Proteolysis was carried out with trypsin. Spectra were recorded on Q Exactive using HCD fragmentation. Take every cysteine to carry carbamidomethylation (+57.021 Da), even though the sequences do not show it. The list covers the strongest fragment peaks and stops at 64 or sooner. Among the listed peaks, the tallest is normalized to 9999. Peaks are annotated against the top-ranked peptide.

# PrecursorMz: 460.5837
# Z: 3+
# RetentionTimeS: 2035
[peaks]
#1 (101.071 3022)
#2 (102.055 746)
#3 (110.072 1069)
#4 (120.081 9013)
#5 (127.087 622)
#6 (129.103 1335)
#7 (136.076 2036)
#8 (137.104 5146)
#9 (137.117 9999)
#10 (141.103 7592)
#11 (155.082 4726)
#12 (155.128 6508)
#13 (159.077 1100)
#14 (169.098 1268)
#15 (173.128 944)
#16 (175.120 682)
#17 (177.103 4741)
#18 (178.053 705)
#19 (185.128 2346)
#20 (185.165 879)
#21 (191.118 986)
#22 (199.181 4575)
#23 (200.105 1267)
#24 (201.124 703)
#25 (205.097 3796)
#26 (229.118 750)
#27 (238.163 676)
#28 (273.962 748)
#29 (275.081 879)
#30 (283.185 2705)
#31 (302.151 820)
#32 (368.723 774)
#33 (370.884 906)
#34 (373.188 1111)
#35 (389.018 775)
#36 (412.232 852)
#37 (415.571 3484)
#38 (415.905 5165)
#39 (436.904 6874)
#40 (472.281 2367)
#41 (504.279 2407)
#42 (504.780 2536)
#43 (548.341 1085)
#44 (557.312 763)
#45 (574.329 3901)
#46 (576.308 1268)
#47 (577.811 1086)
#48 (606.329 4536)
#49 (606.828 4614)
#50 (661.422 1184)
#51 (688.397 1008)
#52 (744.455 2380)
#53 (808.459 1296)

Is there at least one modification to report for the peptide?
Yes, as follows: oxidation on M7, a heavy SILAC label on K9 and a heavy SILAC label on K13.

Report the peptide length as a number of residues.
It has 13 residues.

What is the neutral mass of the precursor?
The expression (m/z − 1.00728) × 3 evaluates to 1378.729 Da.

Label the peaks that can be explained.
155.128: y1 +K(+8), 283.185: y3 +GA, 412.232: y4 +E, 548.341: y5 +K(+8), 661.422: y6 +L, 808.459: y7 +M(ox), 504.279: y9 2+ +AQ, 577.811: y10 2+ +F, 606.329: y11 2+ +G, 436.904: y12 3+ +P, 169.098: b2 +AP, 373.188: b4 +GF, 137.117: y1-H2O, 472.281: y9-CH4SO 2+, 574.329: y11-CH4SO 2+, 141.103: a2, 302.151: internal-PGF, 101.071: imm(Q), 102.055: imm(E), 120.081: imm(F), 504.780: y9 2+ isotope, 606.828: y11 2+ isotope

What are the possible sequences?
APGFAQM(ox)LK(+8)EGAK(+8)
Conf.: very strong
Runners-up: n/a